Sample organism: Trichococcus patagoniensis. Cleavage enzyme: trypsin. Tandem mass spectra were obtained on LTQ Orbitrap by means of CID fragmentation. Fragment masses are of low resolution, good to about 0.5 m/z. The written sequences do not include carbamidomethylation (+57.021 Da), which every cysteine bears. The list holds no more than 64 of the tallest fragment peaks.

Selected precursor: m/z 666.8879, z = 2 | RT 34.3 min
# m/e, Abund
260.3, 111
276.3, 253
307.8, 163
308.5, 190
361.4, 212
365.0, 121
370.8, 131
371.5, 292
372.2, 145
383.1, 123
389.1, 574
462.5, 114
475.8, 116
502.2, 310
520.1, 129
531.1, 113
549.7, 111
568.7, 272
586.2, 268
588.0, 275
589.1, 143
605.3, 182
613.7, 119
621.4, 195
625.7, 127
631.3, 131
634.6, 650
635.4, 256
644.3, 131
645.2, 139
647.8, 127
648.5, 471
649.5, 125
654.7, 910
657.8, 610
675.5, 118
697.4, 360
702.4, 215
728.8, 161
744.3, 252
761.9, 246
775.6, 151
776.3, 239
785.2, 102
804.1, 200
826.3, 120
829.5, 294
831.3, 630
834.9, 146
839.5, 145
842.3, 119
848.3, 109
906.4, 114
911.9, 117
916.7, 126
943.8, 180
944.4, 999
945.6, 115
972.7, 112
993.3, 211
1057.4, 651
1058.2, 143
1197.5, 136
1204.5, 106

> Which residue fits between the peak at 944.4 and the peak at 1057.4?
Gap 113.0: leucine or isoleucine (L/I), residue mass 113.1.

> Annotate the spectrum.
y8 944.4
y9 1057.4
y7 831.3
p-H2O^2+ 657.8
b3 389.1
b4 502.2
a7 829.5
b6 744.3
y6 702.4
b7-H2O 839.5
b3-NH3 372.2
y9 iso1 1058.2
b5 631.3
y8 iso1 945.6

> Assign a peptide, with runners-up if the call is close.
1. M(ox)KLIELIDVSR | 99%

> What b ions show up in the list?
b3, b4, b5 and b6.

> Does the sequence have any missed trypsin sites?
n = 1; after K2.

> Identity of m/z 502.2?
m/z 502.2 is labelled b4, which refers to the first 4 residues (MKLI), charge 1+.

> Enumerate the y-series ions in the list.
y6, y7, y8 and y9.